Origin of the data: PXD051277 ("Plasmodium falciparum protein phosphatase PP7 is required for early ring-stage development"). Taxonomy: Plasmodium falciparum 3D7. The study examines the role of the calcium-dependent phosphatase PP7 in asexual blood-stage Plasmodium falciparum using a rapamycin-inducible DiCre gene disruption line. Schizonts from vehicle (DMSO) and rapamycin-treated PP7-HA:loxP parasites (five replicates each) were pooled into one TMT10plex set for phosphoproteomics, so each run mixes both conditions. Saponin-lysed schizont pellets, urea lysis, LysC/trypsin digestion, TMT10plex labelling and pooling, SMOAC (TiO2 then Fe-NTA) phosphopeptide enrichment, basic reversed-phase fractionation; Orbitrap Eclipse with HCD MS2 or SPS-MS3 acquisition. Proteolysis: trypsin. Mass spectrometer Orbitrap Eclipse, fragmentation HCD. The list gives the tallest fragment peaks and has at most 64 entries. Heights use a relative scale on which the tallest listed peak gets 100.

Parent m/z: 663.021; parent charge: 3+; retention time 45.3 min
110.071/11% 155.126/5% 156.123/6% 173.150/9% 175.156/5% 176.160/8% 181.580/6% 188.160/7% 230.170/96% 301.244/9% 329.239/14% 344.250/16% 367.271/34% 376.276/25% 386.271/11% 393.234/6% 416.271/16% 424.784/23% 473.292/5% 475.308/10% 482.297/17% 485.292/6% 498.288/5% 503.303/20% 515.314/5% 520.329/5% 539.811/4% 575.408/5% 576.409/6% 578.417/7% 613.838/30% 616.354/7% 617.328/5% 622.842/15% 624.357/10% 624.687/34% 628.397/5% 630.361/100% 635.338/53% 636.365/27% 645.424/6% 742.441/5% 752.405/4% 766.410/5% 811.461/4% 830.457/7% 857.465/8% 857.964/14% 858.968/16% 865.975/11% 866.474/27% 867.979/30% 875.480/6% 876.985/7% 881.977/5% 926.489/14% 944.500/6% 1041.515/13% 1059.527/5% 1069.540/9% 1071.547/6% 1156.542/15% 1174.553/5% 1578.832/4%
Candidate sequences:
1) [TMT6plex]-RELNS[Phospho]DDDK[TMT6plex]K[TMT6plex], probability 99%
Mods: a TMT 6/10/11-plex tag on the N-terminus, phosphorylation on S5, a TMT 6/10/11-plex tag on K9 and a TMT 6/10/11-plex tag on K10
Monoisotopic mass: 1986.0392 Da
Intensity explained: 44%
Bonds covered: 9 of 9
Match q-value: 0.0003
Taxon: Plasmodium falciparum
Order taken from the database: none
Fragment matches:
prec-H3PO4(3+): 630.361
whole tag: 230.170
y2(2+): 367.271
y1: 376.276
y3(2+): 424.784
y4(2+): 482.297
y3-NH3(2+): 416.271
b8-H3PO4: 1156.542
b6-H3PO4: 926.489
b7-H3PO4: 1041.515
b1: 386.271
b2-NH3: 498.288
y4-H2O(2+): 473.292
b3: 628.397
b4: 742.441
b2: 515.314
y9-H3PO4(2+): 752.405
y5(2+): 539.811
b5-H3PO4: 811.461